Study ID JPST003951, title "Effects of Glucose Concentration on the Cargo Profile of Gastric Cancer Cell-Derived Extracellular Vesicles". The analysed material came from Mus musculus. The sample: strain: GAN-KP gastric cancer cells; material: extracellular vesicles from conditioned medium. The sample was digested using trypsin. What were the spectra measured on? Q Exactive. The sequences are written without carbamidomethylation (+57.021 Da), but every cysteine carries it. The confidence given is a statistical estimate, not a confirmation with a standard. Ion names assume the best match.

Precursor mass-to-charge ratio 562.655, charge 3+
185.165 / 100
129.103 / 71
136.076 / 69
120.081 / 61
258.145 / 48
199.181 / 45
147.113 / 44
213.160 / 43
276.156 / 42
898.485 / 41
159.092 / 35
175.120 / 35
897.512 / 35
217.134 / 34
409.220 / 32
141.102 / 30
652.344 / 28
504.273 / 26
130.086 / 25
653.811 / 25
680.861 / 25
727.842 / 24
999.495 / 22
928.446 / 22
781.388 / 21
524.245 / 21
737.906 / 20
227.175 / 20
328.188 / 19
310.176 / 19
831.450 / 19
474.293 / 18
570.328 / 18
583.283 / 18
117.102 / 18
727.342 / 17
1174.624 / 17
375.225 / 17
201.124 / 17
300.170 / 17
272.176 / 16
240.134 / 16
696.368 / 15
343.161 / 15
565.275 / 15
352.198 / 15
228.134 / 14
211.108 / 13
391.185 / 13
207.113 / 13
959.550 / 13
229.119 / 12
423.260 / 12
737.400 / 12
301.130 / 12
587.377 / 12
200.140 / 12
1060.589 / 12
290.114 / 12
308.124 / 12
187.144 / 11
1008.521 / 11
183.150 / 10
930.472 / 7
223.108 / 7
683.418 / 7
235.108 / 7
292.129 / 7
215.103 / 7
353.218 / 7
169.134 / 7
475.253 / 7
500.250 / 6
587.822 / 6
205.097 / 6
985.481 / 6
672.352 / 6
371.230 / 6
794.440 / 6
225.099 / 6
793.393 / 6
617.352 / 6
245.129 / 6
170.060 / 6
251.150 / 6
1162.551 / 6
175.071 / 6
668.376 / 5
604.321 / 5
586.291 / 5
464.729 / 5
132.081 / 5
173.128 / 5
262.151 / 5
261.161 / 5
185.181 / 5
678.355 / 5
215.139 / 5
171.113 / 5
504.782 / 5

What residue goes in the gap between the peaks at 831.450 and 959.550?
The difference is 128.100, which corresponds to lysine (K), residue mass 128.095.

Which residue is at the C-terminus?
K (lysine).

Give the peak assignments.
147.113 -> y1, 276.156 -> y2, 391.185 -> y3, 504.273 -> y4, 617.352 -> y5, 831.450 -> y7, 959.550 -> y8, 1060.589 -> y9, 1174.624 -> y10, 587.822 -> y10++, 680.861 -> y11++, 737.400 -> y12++, 213.160 -> b2, 129.103 -> y1-H2O, 130.086 -> y1-NH3, 258.145 -> y2-H2O, 300.170 -> y5-H2O++, 672.352 -> y11-NH3++, 185.165 -> a2, 328.188 -> internal DVI, 159.092 -> imm W, 737.906 -> y12++ 13C

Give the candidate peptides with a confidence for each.
VIIWNTKDVILDEK (prob. 99%)

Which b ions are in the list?
b2.